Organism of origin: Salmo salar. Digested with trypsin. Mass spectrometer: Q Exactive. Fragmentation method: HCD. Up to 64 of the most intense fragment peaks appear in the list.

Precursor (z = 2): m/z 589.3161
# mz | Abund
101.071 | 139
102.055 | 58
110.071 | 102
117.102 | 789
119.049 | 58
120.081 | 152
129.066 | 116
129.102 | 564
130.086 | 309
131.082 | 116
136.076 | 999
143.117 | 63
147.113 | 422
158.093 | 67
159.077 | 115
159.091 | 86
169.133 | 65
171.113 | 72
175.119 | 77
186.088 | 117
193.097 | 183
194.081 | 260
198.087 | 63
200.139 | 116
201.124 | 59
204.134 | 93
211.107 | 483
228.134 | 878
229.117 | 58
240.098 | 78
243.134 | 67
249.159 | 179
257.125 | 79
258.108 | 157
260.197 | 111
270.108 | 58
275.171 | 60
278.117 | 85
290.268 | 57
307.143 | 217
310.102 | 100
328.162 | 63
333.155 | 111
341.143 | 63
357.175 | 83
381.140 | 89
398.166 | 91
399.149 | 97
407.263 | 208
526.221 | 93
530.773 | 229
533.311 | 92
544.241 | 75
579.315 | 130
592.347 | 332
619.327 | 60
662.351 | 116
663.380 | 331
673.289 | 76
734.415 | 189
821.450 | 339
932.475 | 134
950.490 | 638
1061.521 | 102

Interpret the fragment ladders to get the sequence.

The 2+ precursor ion, m/z 589.3161, has neutral mass 1176.618 Da.

The y ions, taken from the C-terminus, build up from water plus a proton (19.018):
y1 147.113: +128.095 = K
y2 260.197: +113.084 = L/I
y3 407.263: +147.066 = F
y5 592.347: +185.084 = possibly A + N, or G + Q (order not shown)
y6 663.380: +71.033 = A
y7 734.415: +71.035 = A
y8 821.450: +87.035 = S
y9 950.490: +129.040 = E
The whole peptide (MH+) lies 227.13 above the last y ion, matching possibly A + R, or L/I + N, or Q + V (order not shown)

Stepping through the b ions from the N-terminus, beginning from a proton (1.007):
b2 228.134: +227.127 = possibly A + R, or L/I + N, or Q + V (order not shown)
b3 357.175: +129.041 = E

Putting the steps together: [227.127 Da]ESAA[185.084 Da]FLK. This is not a full sequence. I and L are not distinguished.

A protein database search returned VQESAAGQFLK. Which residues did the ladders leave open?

VQ accounts for the 227.127 gap (calc. 227.127).
GQ accounts for the 185.084 gap (calc. 185.080).
The whole peptide comes to 1176.614 Da, against 1176.618 measured.

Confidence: confident, 99%
Ions assigned:
228.134 → b2
950.490 → y9
129.102 → y1-H2O
211.107 → b2-NH3
147.113 → y1
821.450 → y8
592.347 → y5
663.380 → y6
130.086 → y1-NH3
530.773 → y10-H2O++
407.263 → y3
734.415 → y7
258.108 → internal QE
120.081 → immonium F
101.071 → immonium Q
932.475 → y9-H2O
186.088 → internal GQ
129.066 → internal AG
131.082 → internal SA-CO
200.139 → a2
159.077 → internal SA
333.155 → internal GQF
260.197 → y2
1061.521 → y10-NH3
357.175 → b3
257.125 → internal AGQ
240.098 → internal QE-H2O
158.093 → internal GQ-CO
328.162 → internal AAGQ
102.055 → immonium E